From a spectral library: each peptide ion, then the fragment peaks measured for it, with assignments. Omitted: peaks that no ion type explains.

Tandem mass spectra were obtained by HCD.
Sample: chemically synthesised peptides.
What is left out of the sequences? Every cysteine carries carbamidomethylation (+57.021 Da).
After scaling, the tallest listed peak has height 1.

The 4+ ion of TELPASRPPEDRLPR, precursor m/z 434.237
```text
{203.103, 0.165} "a2"
{213.087, 0.018} "b2-H2O"
{231.097, 0.202} "b2"
{271.182, 0.046} "y4++"
{328.695, 0.166} "y5++"
{344.180, 0.013} "b3"
{348.444, 0.033} "y12++++"
{348.694, 0.024} "y12++++ M+1"
{429.734, 0.014} "precursor-H2O++++"
{429.985, 0.012} "precursor-NH3++++"
{431.905, 0.028} "y11+++"
{464.256, 1.000} "y12+++"
{490.268, 0.024} "y8++"
{501.951, 0.771} "y13+++"
{544.965, 0.183} "y14+++"
{603.323, 0.017} "y10-NH3++"
{638.843, 0.027} "y11-NH3++"
{647.354, 0.025} "y11++"
{686.873, 0.016} "y12-H2O++"
{687.370, 0.032} "y12-NH3++"
{695.880, 0.065} "y12++"
```
Match confidence: 99%

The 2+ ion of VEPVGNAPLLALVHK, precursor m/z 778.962
```text
{147.113, 0.013} "y1"
{169.134, 0.042} "internal PV-CO"
{197.128, 0.046} "internal PV"
{201.123, 0.037} "a2"
{229.118, 0.056} "b2"
{254.150, 0.014} "internal PVG"
{284.171, 0.034} "y2"
{326.170, 0.023} "b3"
{368.191, 0.019} "internal PVGN"
{383.239, 0.015} "y3"
{425.241, 0.016} "b4"
{439.230, 0.042} "internal PVGNA"
{482.260, 0.018} "b5"
{496.324, 0.018} "y4"
{566.843, 0.028} "y11++"
{567.354, 0.029} "y5"
{616.380, 0.013} "y12++"
{650.314, 0.028} "b7-NH3"
{656.394, 0.067} "y13-NH3++"
{664.906, 1.000} "y13++"
{667.343, 0.032} "b7"
{720.422, 0.030} "y14-H2O++"
{729.425, 0.030} "y14++"
{770.446, 0.025} "precursor-NH3++"
{890.583, 0.158} "y8"
{961.620, 0.038} "y9"
{1075.663, 0.038} "y10"
{1132.684, 0.115} "y11"
{1231.755, 0.017} "y12"
{1328.807, 0.062} "y13"
```
Match confidence: 99%

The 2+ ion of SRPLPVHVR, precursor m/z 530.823
```text
{110.071, 0.256} "immonium H"
{112.087, 0.056} "immonium R-NH3"
{158.092, 0.050} "y1-NH3"
{175.119, 0.516} "y1"
{183.149, 0.131} "internal PL-CO"
{197.129, 0.040} "internal PV"
{211.144, 0.064} "internal PL"
{227.114, 0.845} "b2-NH3"
{237.135, 0.042} "internal VH"
{244.141, 0.340} "b2"
{257.161, 0.047} "y2-NH3"
{274.188, 0.052} "y2"
{304.189, 0.068} "y5++"
{334.188, 0.042} "internal PVH"
{394.229, 0.230} "b7++"
{409.253, 0.062} "y7++"
{443.768, 0.044} "b8++"
{454.278, 0.053} "b4"
{478.792, 0.037} "y8-NH3++"
{522.314, 0.167} "precursor-NH3++"
{544.323, 0.036} "internal PLPVH"
{590.338, 0.109} "y5-NH3"
{607.367, 0.407} "y5"
{622.404, 0.116} "a6"
{643.390, 0.040} "internal PLPVHV"
{650.398, 0.267} "b6"
{720.458, 0.056} "y6"
{759.468, 0.049} "a7"
{787.456, 0.118} "b7"
{817.504, 1.000} "y7"
{858.529, 0.164} "a8"
{886.531, 0.070} "b8"
```
Match confidence: 99%

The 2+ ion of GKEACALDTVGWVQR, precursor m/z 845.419
```text
{133.042, 0.163} "immonium C(cam)"
{169.097, 0.127} "b2-NH3"
{175.119, 0.638} "y1"
{186.124, 0.634} "b2"
{240.133, 0.115} "internal KE-H2O"
{258.144, 0.119} "internal KE"
{297.155, 0.460} "b3-H2O"
{303.177, 0.233} "y2"
{315.164, 0.407} "b3"
{343.106, 0.126} "internal EAC-H2O"
{361.116, 0.131} "internal EAC"
{386.203, 0.379} "b4"
{402.248, 0.277} "y3"
{546.232, 0.143} "b5"
{617.275, 0.140} "b6"
{645.347, 1.000} "y5"
{685.334, 0.110} "b13-H2O++"
{730.352, 0.106} "b7"
{744.421, 0.261} "y6"
{836.416, 0.275} "precursor-H2O++"
{836.918, 0.360} "precursor-NH3++"
{960.494, 0.954} "y8"
{1045.513, 0.157} "b10"
{1056.559, 0.117} "y9-NH3"
{1073.569, 0.802} "y9"
{1144.613, 0.893} "y10"
{1304.648, 0.792} "y11"
{1375.688, 0.600} "y12"
{1504.728, 0.271} "y13"
{1505.732, 0.282} "y13 M+1"
```
Match confidence: 99%

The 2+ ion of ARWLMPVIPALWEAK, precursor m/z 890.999
```text
{129.101, 0.163} "y1-H2O"
{147.112, 0.179} "y1"
{159.091, 0.172} "immonium W"
{218.150, 0.477} "y2"
{228.146, 0.069} "b2"
{282.180, 0.133} "internal IPA"
{316.129, 0.071} "internal WE"
{329.182, 0.118} "y3-H2O"
{347.191, 0.139} "y3"
{484.279, 0.058} "b8++"
{533.268, 0.289} "y4"
{568.329, 0.106} "b10++"
{597.302, 0.154} "internal PALWE"
{624.868, 0.120} "b11++"
{646.355, 0.073} "y5"
{658.349, 0.219} "b5"
{668.343, 0.079} "internal PALWEA"
{717.909, 0.120} "b12++"
{782.425, 0.140} "b13++"
{814.446, 0.568} "y7"
{854.467, 0.191} "b7"
{855.484, 0.103} "y14++"
{882.476, 0.165} "precursor-NH3++"
{939.556, 0.175} "a8"
{967.554, 1.000} "b8"
{1123.639, 0.217} "y10"
{1135.646, 0.195} "b10"
{1248.724, 0.425} "b11"
{1434.802, 0.194} "b12"
{1563.854, 0.398} "b13"
{1634.893, 0.181} "b14"
```
Match confidence: 99%